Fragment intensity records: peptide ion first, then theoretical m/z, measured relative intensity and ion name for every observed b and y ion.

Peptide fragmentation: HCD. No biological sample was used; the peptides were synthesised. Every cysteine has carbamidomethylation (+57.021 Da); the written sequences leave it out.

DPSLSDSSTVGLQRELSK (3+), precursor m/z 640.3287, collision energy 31
147.113 <80> = y1
213.087 <210> = b2
234.145 <120> = y2
300.119 <300> = b3
347.229 <40> = y3
413.203 <40> = b4
465.772 <40> = y8^2+
476.271 <20> = y4
500.235 <40> = b5
515.306 <40> = y9^2+
565.830 <50> = y10^2+
609.346 <60> = y11^2+
632.373 <50> = y5
652.862 <280> = y12^2+
710.376 <200> = y13^2+
753.892 <999> = y14^2+
760.431 <80> = y6
810.434 <300> = y15^2+
853.950 <430> = y16^2+
873.515 <40> = y7
902.476 <20> = y17^2+
930.537 <290> = y8
1029.605 <80> = y9
1130.653 <40> = y10
1217.685 <20> = y11
1304.717 <10> = y12

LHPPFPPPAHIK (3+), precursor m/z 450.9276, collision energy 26
147.113 <40> = y1
251.150 <260> = b2
260.197 <40> = y2
283.176 <40> = y5^2+
296.666 <20> = b5^2+
331.703 <210> = y6^2+
345.192 <160> = b6^2+
348.203 <50> = b3
380.229 <529> = y7^2+
393.719 <50> = b7^2+
397.256 <50> = y3
445.256 <150> = b4
468.293 <30> = y4
502.290 <10> = y9^2+
550.816 <260> = y10^2+
565.346 <649> = y5
592.324 <909> = b5
662.398 <999> = y6
689.377 <60> = b6
759.451 <250> = y7

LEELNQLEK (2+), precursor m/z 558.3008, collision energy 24
147.113 <90> = y1
243.134 <659> = b2
276.155 <60> = y2
372.177 <160> = b3
389.239 <50> = y3
437.237 <20> = y7^2+
485.261 <40> = b4
501.759 <40> = y8^2+
517.298 <40> = y4
599.304 <10> = b5
631.341 <230> = y5
727.362 <20> = b6
744.425 <230> = y6
840.446 <20> = b7
873.468 <999> = y7
969.489 <20> = b8
1002.510 <220> = y8

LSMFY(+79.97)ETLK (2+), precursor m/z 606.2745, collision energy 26
147.113 <70> = y1
201.123 <420> = b2
260.197 <20> = y2
332.164 <60> = b3
361.245 <50> = y3
440.696 <120> = y6^2+
479.232 <20> = b4
490.287 <50> = y4
506.216 <929> = y7^2+
549.732 <160> = y8^2+
733.317 <480> = y5
880.385 <999> = y6
952.352 <20> = b7
1011.426 <879> = y7
1098.458 <649> = y8

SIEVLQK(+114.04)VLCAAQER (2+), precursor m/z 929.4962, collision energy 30
175.119 <210> = y1
201.123 <360> = b2
304.162 <120> = y2
330.166 <839> = b3
429.234 <659> = b4
432.220 <240> = y3
503.257 <260> = y4
542.318 <190> = b5
574.294 <320> = y5
658.841 <160> = y10^2+
670.377 <90> = b6
715.383 <300> = y11^2+
734.325 <749> = y6
829.438 <100> = y13^2+
847.409 <999> = y7
912.515 <210> = b7
946.477 <869> = y8
1011.583 <140> = b8
1188.615 <609> = y9
1316.674 <500> = y10
1429.758 <310> = y11

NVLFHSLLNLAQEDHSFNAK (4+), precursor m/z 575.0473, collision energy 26
147.113 <58> = y1
214.119 <230> = b2
538.244 <135> = y9^2+
566.293 <96> = y5
573.762 <423> = y10^2+
608.639 <423> = y16^3+
630.304 <192> = y11^2+
657.662 <250> = y17^3+
687.326 <365> = y12^2+
695.357 <999> = y18^3+
703.352 <58> = y6
728.380 <77> = y19^3+
743.868 <115> = y13^2+
800.410 <58> = y14^2+
811.446 <58> = b7
843.926 <230> = y15^2+
912.455 <77> = y16^2+
947.422 <58> = y8
1038.573 <19> = b9
1075.480 <58> = y9
1146.517 <19> = y10

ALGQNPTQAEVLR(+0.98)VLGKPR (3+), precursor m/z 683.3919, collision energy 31
175.119 <20> = y1
185.128 <240> = b2
242.150 <50> = b3
272.172 <90> = y2
370.208 <50> = b4
400.267 <20> = y3
457.288 <140> = y4
484.251 <60> = b5
570.372 <120> = y5
584.364 <20> = y10^2+
619.883 <90> = y11^2+
669.441 <130> = y6
682.352 <10> = b7
683.912 <150> = y12^2+
734.436 <110> = y13^2+
782.962 <999> = y14^2+
826.526 <50> = y7
839.984 <450> = y15^2+
904.013 <20> = y16^2+
932.524 <330> = y17^2+
939.610 <60> = y8
1038.678 <40> = y9
1109.559 <10> = b11
1167.721 <40> = y10
1238.758 <30> = y11
1366.817 <20> = y12

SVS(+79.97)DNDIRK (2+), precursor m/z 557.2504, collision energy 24
147.113 <150> = y1
187.108 <420> = b2
303.214 <190> = y2
354.106 <90> = b3
380.701 <80> = y6^2+
416.298 <559> = y3
464.200 <999> = y7^2+
531.325 <150> = y4
645.368 <480> = y5
698.203 <100> = b6
760.395 <320> = y6
927.393 <699> = y7

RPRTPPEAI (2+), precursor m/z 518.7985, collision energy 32
132.102 <220> = y1
203.139 <270> = y2
254.161 <200> = b2
353.211 <80> = b6^2+
410.262 <60> = b3
417.733 <999> = b7^2+
429.234 <80> = y4
440.748 <90> = y8^2+
453.251 <509> = b8^2+
511.310 <70> = b4
526.287 <829> = y5
627.335 <40> = y6
783.436 <110> = y7
834.458 <60> = b7
880.489 <559> = y8

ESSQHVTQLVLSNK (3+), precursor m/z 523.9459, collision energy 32
147.113 <70> = y1
217.082 <30> = b2
231.140 <30> = y4^2+
261.156 <230> = y2
280.674 <30> = y5^2+
285.119 <10> = b5^2+
348.188 <559> = y3
449.207 <40> = b8^2+
461.272 <999> = y4
560.340 <659> = y5
569.231 <40> = b5
569.833 <60> = y10^2+
668.300 <30> = b6
673.424 <350> = y6
677.378 <70> = y12^2+
720.894 <80> = y13^2+
769.348 <60> = b7
801.483 <70> = y7
897.406 <80> = b8
902.531 <90> = y8
1001.599 <30> = y9
1010.490 <50> = b9
1138.658 <20> = y10

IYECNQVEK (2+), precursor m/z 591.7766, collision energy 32
147.113 <120> = y1
276.155 <120> = y2
277.155 <330> = b2
375.224 <130> = y3
389.182 <20> = y6^2+
406.197 <40> = b3
453.703 <10> = y7^2+
503.282 <70> = y4
535.235 <90> = y8^2+
617.325 <160> = y5
777.356 <480> = y6
808.329 <10> = b6
906.399 <999> = y7
907.398 <200> = b7
1069.462 <519> = y8

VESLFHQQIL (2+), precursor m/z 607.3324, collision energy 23
132.102 <180> = y1
229.118 <829> = b2
245.186 <320> = y2
316.150 <140> = b3
373.245 <20> = y3
421.214 <20> = b7^2+
429.234 <40> = b4
485.243 <999> = b8^2+
493.277 <30> = y8^2+
501.303 <30> = y4
541.785 <699> = b9^2+
557.798 <40> = y9^2+
576.303 <30> = b5
638.362 <130> = y5
713.362 <70> = b6
785.430 <190> = y6
841.420 <80> = b7
898.515 <80> = y7
969.479 <969> = b8
985.547 <799> = y8
1082.563 <220> = b9
1114.589 <90> = y9